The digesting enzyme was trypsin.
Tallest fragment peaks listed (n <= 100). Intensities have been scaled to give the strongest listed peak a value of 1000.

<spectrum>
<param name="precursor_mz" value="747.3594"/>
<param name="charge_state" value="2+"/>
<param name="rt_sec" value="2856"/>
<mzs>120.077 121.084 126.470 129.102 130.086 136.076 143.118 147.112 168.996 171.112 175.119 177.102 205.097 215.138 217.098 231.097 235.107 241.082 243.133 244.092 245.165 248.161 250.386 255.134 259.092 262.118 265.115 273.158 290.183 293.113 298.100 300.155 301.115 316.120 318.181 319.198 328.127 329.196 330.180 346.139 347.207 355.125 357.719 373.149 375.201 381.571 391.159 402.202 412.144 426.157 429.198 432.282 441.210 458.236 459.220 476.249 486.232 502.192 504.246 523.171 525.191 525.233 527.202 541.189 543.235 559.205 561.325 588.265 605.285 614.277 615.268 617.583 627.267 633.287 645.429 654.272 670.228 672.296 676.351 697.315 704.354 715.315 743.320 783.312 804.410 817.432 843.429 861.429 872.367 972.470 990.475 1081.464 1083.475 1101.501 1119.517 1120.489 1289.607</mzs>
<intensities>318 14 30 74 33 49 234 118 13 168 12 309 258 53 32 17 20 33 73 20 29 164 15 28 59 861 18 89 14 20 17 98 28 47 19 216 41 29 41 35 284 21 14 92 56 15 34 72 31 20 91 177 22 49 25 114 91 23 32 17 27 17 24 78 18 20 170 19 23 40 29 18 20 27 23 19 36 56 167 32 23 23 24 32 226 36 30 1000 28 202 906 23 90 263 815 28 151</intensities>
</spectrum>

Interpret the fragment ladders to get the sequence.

The precursor is at m/z 747.3594, its charge is 2+, and its neutral mass is 1492.704 Da.

y ions, from the C-terminus, starting at water plus a proton (19.018):
y1 147.112: +128.094 = K
y2 248.161: +101.049 = T
y3 319.198: +71.037 = A
y4 432.282: +113.084 = L/I
y5 561.325: +129.043 = E
y6 676.351: +115.026 = D
y(n) 804.410: +128.059 = a gap consistent with Q, or A + G
y(n) 861.429: +57.019 = G
y(n) 990.475: +129.046 = E
y(n) 1119.517: +129.042 = E
From the end of the y ladder to the whole peptide (MH+): 374.19 = a gap that this step does not resolve

b ladder as read from the N-terminus, with a proton (1.007) as the base:
b2 205.097: +204.090 = a gap consistent with F + G
b3 262.118: +57.021 = G
b4 375.201: +113.083 = L/I
b5 504.246: +129.045 = E
b6 633.287: +129.041 = E

So far the sequence reads <204.090>GLEEG<128.059>DELATK, with masses in place of the unread parts. Read L as L or I.

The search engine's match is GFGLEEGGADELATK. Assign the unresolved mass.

- GF: calculated 204.090, observed 204.090
- GA: calculated 128.059, observed 128.059
The peptide's calculated mass is 1492.705 Da.

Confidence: very strong
Fragment assignments:
ion	m/z
y1+	147.11
y2+	248.16
y3+	319.20
y4+	432.28
y5+	561.33
y6+	676.35
y8+	804.41
y9+	861.43
y10+	990.48
y11+	1119.52
b2+	205.10
b3+	262.12
b4+	375.20
b5+	504.25
b6+	633.29
y1-H2O+	129.10
y1-NH3+	130.09
y10-H2O+	972.47
y11-H2O+	1101.50
b5-H2O+	486.23
b7-H2O+	672.30
a2+	177.10
a4+	347.21
a5+	476.25
internal-GL-CO	143.12
internal-GL	171.11
internal-LE-CO	215.14
internal-EE-CO	231.10
internal-EE-H2O	241.08
internal-LE	243.13
internal-EGG	244.09
internal-EE	259.09
internal-GLE	300.16
internal-GGAD	301.12
internal-FGL	318.18
internal-GLEE	429.20